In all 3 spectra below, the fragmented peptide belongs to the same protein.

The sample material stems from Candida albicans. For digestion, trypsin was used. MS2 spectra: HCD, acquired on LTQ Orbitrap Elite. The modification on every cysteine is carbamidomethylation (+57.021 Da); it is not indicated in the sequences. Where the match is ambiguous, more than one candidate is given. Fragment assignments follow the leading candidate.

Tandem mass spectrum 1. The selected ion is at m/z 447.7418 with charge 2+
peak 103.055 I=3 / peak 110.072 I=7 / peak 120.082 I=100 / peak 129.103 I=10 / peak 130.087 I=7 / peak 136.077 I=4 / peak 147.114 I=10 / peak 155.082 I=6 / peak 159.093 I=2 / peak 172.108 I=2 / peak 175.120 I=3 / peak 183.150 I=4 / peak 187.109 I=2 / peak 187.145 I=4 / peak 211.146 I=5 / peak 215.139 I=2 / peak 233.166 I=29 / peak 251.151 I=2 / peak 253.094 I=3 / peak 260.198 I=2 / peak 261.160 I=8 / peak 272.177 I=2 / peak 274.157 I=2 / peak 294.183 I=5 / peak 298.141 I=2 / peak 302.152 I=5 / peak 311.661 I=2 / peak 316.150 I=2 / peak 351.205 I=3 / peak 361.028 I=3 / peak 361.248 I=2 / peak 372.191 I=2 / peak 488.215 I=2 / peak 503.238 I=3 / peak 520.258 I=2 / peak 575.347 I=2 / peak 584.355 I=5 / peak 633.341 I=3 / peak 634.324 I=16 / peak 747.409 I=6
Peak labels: 147.114: y1 | 294.183: y2 | 351.205: y3 | 634.324: y6 | 747.409: y7 | 261.160: b2 | 129.103: y1-18 | 130.087: y1-17 | 233.166: a2 | 155.082: int PG | 302.152: int PGF | 120.082: immonium F
Best hit: FLGEPGFK 99%

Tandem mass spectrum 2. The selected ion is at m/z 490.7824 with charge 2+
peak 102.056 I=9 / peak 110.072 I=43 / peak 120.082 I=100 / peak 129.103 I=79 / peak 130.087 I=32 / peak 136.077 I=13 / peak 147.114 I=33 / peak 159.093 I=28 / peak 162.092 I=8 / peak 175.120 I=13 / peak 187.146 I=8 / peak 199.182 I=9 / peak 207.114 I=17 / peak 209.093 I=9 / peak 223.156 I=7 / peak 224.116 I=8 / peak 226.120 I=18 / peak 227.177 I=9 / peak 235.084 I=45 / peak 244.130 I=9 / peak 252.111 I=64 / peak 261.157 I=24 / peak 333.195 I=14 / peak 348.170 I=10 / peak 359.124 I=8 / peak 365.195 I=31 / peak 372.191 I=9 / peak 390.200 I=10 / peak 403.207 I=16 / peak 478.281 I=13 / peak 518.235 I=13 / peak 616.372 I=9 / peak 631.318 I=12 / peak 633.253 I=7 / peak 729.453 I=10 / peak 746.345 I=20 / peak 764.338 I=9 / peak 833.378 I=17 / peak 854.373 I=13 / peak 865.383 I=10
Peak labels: 147.114: y1 | 261.157: y2 | 390.200: y3 | 616.372: y5 | 729.453: y6 | 252.111: b2 | 365.195: b3 | 478.281: b4 | 129.103: y1-18 | 130.087: y1-17 | 244.130: y2-17 | 372.191: y3-18 | 235.084: b2-17 | 348.170: b3-17 | 224.116: a2 | 199.182: int IL-28 | 227.177: int IL | 102.056: immonium E | 110.072: immonium H
Best hit: NHILIENK 99%

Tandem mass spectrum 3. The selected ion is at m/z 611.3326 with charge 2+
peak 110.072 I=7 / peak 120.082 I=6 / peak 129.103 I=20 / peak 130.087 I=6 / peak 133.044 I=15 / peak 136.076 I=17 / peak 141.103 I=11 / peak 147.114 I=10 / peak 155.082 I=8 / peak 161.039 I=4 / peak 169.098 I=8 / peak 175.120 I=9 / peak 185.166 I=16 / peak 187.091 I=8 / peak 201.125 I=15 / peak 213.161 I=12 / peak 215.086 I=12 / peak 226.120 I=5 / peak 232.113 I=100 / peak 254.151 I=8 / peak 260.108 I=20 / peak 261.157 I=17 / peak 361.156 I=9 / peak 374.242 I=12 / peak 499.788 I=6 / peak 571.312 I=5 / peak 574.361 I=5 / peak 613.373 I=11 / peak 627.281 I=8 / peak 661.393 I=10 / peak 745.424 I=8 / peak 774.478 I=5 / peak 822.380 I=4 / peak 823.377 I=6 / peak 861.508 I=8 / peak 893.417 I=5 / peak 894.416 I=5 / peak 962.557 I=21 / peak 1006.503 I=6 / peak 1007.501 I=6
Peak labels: 147.114: y1 | 261.157: y2 | 374.242: y3 | 574.361: y5 | 661.393: y6 | 774.478: y7 | 861.508: y8 | 962.557: y9 | 260.108: b2 | 361.156: b3 | 129.103: y1-18 | 130.087: y1-17 | 133.044: a1 | 232.113: a2 | 201.125: int VT
Best hit: CVTSLSSIINK 99%

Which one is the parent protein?
Mitochondrial transcription factor 1 (CAALFM_C202120WA, Q5ALP7).

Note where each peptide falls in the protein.
NHILIENK (79-86), CVTSLSSIINK (89-99), FLGEPGFK (195-202).

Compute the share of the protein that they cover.
The sequence coverage is 27 of 351 residues, equal to 8%.